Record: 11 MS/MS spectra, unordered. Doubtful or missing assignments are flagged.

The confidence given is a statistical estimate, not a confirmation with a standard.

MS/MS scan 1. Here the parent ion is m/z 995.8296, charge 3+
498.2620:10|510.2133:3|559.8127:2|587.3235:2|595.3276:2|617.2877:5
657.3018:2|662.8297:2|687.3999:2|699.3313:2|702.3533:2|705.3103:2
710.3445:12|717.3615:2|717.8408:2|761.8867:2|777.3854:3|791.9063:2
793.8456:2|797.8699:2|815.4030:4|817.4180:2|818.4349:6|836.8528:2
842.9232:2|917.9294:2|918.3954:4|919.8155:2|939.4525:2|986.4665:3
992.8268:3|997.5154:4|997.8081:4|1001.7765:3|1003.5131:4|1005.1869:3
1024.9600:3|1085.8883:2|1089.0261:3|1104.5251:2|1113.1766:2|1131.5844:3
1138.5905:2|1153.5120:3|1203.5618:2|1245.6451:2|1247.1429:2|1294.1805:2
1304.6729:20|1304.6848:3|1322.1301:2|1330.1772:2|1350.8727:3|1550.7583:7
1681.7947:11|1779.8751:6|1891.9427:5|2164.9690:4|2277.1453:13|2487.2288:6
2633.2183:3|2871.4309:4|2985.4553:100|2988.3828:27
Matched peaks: 498.2620 is y4, 710.3445 is y6 +PD, 1304.6848 is y12, 791.9063 is y14++ +FM, 617.2877 is b11++, 702.3533 is b13++ +LG, 1550.7583 is b14 +F, 1681.7947 is b15 +M, 1891.9427 is b17 +PI, 1089.0261 is b20++ +VGE, 1138.5905 is b21++ +V, 510.2133 is b5-H2O
Proposed sequence: DDPSLHLRPSDLGFMPIVGEVPDPEPR [0.90]

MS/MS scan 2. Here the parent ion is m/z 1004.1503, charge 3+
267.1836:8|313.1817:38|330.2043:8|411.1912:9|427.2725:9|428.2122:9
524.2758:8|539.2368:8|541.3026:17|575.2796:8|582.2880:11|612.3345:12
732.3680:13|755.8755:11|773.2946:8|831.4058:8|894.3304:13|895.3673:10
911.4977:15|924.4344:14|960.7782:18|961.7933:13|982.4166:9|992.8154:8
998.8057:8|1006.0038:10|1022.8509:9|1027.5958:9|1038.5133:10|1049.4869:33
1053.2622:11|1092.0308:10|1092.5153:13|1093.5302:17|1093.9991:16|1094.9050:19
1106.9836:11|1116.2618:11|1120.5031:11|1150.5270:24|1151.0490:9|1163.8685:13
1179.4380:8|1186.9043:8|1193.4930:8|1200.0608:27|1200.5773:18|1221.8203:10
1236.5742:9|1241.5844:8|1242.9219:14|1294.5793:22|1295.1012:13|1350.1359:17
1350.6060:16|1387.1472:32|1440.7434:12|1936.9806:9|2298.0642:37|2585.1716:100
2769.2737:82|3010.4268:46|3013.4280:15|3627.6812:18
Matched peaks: 732.3680 is y13++, 1092.0308 is y19++, 2298.0642 is y20 +D, 1200.0608 is y21++ +T, 2585.1716 is y23 +DA, 2769.2737 is y25 +AI, 313.1817 is b3 +IQA, 541.3026 is b5 +ID, 612.3345 is b6 +A, 524.2758 is b5-NH3, 1120.5031 is b21-NH3++, 1241.5844 is b23-NH3++, 3010.4268 is precursor, 428.2122 is internal QAID
Proposed sequence: IQAIDATDSC(cam)IMDIGLDHMVGLEHVEK [0.90]

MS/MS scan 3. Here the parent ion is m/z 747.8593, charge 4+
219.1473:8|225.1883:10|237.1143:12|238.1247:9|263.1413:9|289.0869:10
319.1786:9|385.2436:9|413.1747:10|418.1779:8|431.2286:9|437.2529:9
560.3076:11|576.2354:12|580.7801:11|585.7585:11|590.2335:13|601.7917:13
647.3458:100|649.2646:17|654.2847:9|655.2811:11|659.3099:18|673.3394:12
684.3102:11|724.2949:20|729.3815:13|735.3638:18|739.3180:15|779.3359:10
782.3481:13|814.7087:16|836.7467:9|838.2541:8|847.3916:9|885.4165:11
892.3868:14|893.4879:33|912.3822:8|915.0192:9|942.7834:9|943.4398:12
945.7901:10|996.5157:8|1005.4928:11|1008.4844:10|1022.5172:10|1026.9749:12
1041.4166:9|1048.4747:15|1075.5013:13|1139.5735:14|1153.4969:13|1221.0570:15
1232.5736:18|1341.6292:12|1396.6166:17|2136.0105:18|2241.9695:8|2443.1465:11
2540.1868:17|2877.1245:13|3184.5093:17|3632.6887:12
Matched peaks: 560.3076 is y5, 647.3458 is y6 +S, 893.4879 is y8 +FV, 1022.5172 is y9 +E, 1221.0570 is y21++, 2540.1868 is y22 +V, 847.3916 is y22+++, 1048.4747 is b18++, 729.3815 is y7-NH3, 1005.4928 is y9-NH3, 431.2286 is b4-H2O, 580.7801 is b10-NH3++, 385.2436 is internal TALV
Proposed sequence: YTALVDQEEKEDVKSC(cam)AEFVSGSQLR [0.60]; else anything else [0.40]

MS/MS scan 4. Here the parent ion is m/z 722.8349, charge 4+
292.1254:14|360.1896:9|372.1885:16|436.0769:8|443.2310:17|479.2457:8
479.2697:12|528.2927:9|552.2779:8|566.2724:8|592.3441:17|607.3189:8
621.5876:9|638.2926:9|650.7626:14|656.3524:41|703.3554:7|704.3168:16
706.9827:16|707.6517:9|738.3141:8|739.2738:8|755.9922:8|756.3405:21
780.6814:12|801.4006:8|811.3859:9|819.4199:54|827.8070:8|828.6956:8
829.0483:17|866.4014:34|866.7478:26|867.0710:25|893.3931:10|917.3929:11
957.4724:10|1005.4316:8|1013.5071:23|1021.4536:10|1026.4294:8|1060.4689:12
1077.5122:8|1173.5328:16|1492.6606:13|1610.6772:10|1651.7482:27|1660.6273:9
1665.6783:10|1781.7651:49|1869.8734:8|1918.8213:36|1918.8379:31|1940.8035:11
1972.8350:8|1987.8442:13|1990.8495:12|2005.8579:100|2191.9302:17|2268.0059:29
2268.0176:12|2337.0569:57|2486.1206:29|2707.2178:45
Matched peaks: 656.3524 is y5, 819.4199 is y6 +Y, 1013.5071 is y8 +GH, 1173.5328 is y9 +C(cam), 1492.6606 is y12 +STM, 1781.7651 is y15 +MGT, 1918.8213 is y16 +H, 2005.8579 is y17 +S, 706.9827 is y18+++ +I, 755.9922 is y19+++ +F, 2337.0569 is y20 +A, 828.6956 is y21+++ +F, 866.4014 is y22+++ +L, 292.1254 is b2 +YQ, 552.2779 is b4 +LF, 738.3141 is y12-NH3++, 1987.8442 is y17-H2O, 2707.2178 is y23-H2O, 1026.4294 is b18-H2O++, 479.2697 is internal LFAF
Proposed sequence: YQLFAFISHMGTSTMC(cam)GHYVC(cam)HIK [0.99]

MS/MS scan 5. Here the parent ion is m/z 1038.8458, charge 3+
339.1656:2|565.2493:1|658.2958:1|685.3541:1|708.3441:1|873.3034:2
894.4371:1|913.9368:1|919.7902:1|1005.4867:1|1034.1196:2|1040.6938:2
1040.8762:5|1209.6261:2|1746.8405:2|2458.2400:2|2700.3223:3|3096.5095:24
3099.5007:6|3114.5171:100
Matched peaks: 685.3541 is y15++, 2458.2400 is y26, 3114.5171 is precursor
Proposed sequence: QVMGPSGPGFHGNVVSGHPASAATTPGSPSLGR [0.60]; else anything else [0.40]

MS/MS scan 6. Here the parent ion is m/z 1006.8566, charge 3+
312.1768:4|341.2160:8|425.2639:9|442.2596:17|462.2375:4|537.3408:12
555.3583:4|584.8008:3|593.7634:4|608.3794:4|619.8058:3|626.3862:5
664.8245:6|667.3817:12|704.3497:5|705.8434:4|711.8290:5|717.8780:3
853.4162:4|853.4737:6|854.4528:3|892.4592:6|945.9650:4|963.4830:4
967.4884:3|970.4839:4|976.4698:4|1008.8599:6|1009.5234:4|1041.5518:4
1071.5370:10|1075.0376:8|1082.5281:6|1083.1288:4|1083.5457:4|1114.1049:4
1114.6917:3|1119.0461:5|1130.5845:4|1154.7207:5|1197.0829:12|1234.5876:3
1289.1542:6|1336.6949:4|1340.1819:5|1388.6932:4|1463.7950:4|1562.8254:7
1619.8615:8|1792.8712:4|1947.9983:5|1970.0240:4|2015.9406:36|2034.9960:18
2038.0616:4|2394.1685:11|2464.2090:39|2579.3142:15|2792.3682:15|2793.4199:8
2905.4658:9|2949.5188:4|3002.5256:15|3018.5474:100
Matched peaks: 312.1768 is y2 +HR, 425.2639 is y3 +L, 667.3817 is y5 +EI, 853.4737 is y6 +W, 1071.5370 is y8 +SM, 664.8245 is y10++ +QE, 2034.9960 is y17, 1082.5281 is y18++ +E, 1197.0829 is y20++ +TQ, 2464.2090 is y21 +A, 1289.1542 is y22++ +L, 2792.3682 is y24 +NT, 2905.4658 is y25 +I, 341.2160 is b3 +IIN, 442.2596 is b4 +T, 555.3583 is b5 +L, 626.3862 is b6 +A, 1463.7950 is b13, 1562.8254 is b14 +V, 1619.8615 is b15 +G, 1947.9983 is b18 +AQE, 1083.5457 is b20++ +SM, 967.4884 is y7-NH3, 537.3408 is b5-H2O, 608.3794 is b6-H2O, 1009.5234 is b19-NH3++, 1075.0376 is b20-NH3++, 3018.5474 is precursor
Proposed sequence: IINTLATQEHTLQVGAQESMWEILHR [0.99]

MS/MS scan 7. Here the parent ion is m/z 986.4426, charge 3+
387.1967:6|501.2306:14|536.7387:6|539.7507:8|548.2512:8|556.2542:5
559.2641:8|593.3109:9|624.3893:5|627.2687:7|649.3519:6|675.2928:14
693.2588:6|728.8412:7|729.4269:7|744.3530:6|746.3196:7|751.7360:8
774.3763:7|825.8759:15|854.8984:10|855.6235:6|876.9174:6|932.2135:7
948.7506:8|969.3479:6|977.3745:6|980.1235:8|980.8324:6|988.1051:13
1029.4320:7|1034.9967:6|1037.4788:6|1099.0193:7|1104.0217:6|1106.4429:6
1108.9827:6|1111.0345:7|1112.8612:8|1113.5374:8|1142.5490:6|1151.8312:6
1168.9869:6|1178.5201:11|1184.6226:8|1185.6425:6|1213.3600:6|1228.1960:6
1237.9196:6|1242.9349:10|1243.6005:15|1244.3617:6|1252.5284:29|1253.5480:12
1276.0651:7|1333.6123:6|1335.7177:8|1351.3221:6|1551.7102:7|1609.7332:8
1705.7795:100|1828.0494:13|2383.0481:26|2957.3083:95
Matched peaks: 559.2641 is y5, 1178.5201 is y10, 1705.7795 is y15, 1252.5284 is b11, 675.2928 is b12++ +P, 556.2542 is b5-H2O, 2957.3083 is precursor
Proposed sequence: DLGKC(cam)PASYMEPPGYIFEEVDSMGHK [0.60]; else anything else [0.40]

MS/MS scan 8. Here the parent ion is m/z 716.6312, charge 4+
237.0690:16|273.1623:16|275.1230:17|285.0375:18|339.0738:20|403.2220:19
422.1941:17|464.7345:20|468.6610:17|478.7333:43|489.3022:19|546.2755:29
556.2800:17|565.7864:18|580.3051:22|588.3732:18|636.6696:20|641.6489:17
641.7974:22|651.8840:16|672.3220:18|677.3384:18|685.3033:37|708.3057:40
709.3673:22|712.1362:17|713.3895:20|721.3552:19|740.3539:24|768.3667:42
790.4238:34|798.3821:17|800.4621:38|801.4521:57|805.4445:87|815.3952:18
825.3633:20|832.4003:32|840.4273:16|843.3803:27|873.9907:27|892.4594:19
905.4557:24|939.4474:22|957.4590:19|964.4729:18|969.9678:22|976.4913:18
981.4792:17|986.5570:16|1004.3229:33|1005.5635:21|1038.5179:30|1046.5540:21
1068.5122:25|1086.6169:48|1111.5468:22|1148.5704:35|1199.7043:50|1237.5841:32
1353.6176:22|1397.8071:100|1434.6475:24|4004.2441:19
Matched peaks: 489.3022 is y4, 800.4621 is y7 +PVD, 1086.6169 is y10 +TGK, 1199.7043 is y11 +I, 1397.8071 is y13 +PT, 843.3803 is b7, 422.1941 is b7++, 478.7333 is b8++ +L, 641.7974 is b10++ +YY, 1353.6176 is b11 +A, 825.3633 is b7-H2O, 939.4474 is b8-NH3, 712.1362 is precursor-H2O++++
Proposed sequence: EDPVHHQLYYALPTITGKPVDTQLK [0.90]

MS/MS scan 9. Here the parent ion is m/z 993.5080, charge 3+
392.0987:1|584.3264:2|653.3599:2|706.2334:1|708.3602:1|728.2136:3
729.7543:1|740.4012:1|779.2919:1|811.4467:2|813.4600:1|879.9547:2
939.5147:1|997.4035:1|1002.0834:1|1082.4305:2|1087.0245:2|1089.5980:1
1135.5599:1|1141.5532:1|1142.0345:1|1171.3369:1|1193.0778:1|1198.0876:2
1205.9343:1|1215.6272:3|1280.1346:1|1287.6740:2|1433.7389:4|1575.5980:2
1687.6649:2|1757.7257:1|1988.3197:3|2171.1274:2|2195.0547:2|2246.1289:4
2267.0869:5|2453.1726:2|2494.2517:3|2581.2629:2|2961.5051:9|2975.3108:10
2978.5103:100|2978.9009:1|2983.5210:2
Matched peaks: 2195.0547 is y20, 1141.5532 is y21++ +S, 1198.0876 is y22++ +L, 2494.2517 is y23 +V, 1433.7389 is b13, 879.9547 is b16++ +PVE, 708.3602 is b13-H2O++, 2978.5103 is precursor
Proposed sequence: KLQDVLSPENAHTPVEAAADELEQFVK [0.60]; else anything else [0.40]

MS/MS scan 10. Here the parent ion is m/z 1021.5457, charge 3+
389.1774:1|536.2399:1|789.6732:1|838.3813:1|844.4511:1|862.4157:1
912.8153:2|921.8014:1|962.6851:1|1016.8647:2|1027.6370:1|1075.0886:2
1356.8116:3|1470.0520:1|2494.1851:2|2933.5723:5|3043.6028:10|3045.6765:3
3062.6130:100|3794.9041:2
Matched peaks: 1027.6370 is y11, 1356.8116 is y15, 844.4511 is y18++ +SED, 2933.5723 is y29, 3062.6130 is precursor
Proposed sequence: ELSPKC(cam)TVSFLLSEDGSGKGAALITAVGVR [0.60]; else anything else [0.40]

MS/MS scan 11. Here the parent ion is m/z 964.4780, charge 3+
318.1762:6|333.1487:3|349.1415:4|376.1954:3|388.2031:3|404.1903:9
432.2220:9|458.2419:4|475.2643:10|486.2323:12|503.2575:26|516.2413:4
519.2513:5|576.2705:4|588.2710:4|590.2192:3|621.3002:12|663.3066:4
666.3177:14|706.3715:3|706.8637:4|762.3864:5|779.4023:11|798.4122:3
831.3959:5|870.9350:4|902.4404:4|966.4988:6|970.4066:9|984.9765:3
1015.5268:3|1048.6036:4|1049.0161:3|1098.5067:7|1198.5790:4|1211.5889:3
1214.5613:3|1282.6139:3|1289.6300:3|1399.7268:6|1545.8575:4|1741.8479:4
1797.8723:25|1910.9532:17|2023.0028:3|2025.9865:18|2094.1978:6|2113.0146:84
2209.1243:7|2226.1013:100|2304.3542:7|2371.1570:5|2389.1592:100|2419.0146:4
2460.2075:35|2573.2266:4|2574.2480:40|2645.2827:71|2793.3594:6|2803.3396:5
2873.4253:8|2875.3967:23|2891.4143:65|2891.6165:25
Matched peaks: 519.2513 is y4, 576.2705 is y5 +G, 970.4066 is y8 +YC(cam)A, 1098.5067 is y9 +K, 1211.5889 is y10 +L, 1282.6139 is y11 +A, 870.9350 is y15++, 1797.8723 is y16 +G, 1910.9532 is y17 +L, 2025.9865 is y18 +D, 2113.0146 is y19 +S, 2226.1013 is y20 +L, 2389.1592 is y21 +Y, 2460.2075 is y22 +A, 2574.2480 is y23 +N, 2645.2827 is y24 +A, 318.1762 is b3 +VFA, 432.2220 is b4 +N, 503.2575 is b5 +A, 666.3177 is b6 +Y, 779.4023 is b7 +L, 2371.1570 is y21-H2O, 486.2323 is b5-NH3, 762.3864 is b7-NH3, 475.2643 is a5, 2891.4143 is precursor, 404.1903 is internal FANA
Proposed sequence: VFANAYLSDLGGC(cam)IKALKYC(cam)AGWADK [0.99]

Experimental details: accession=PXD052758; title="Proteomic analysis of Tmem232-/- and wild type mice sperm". The sample analysed here came from Mus musculus. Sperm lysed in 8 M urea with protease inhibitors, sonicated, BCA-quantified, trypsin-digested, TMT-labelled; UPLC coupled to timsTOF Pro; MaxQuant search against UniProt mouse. Peptides were generated by digestion with trypsin. The mass spectrometer used for acquisition was timsTOF Pro. These are deconvoluted peaks, so an ion of higher charge, the precursor included, can appear at its 1+ m/z.